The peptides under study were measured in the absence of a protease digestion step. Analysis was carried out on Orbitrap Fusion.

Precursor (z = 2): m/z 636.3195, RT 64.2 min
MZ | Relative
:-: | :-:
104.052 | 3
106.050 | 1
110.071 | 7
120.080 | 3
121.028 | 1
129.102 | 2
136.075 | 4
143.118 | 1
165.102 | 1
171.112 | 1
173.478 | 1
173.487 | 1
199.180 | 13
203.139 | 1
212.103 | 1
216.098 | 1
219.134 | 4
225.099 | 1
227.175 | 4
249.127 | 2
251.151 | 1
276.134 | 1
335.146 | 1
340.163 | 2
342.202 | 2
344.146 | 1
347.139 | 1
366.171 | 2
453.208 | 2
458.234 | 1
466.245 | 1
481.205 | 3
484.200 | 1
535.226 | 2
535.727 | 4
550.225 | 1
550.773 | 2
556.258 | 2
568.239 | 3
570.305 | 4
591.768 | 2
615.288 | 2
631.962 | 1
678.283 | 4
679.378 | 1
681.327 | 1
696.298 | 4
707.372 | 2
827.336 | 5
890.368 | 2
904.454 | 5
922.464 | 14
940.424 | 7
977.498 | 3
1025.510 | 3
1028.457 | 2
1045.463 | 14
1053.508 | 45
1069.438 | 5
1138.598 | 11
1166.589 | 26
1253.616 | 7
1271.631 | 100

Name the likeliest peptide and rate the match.
LIDDLHSQMLS 99%

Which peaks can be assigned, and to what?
{"imm. M": 104.05, "y1": 106.05, "imm. H": 110.07, "a2": 199.18, "y2": 219.13, "b2": 227.18, "b3": 342.20, "internal IDD": 344.15, "internal SQM": 347.14, "internal DLHS": 453.21, "internal DDLH": 481.21, "internal HSQM": 484.20, "a6": 679.38, "b6": 707.37, "b8-H2O": 904.45, "b8": 922.46, "a9": 1025.51, "y9": 1045.46, "b9": 1053.51, "a10": 1138.60, "b10": 1166.59, "precursor": 1271.63}

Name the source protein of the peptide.
Myocardin-related transcription factor A (MRTFA, Q969V6), residues 839 to 849.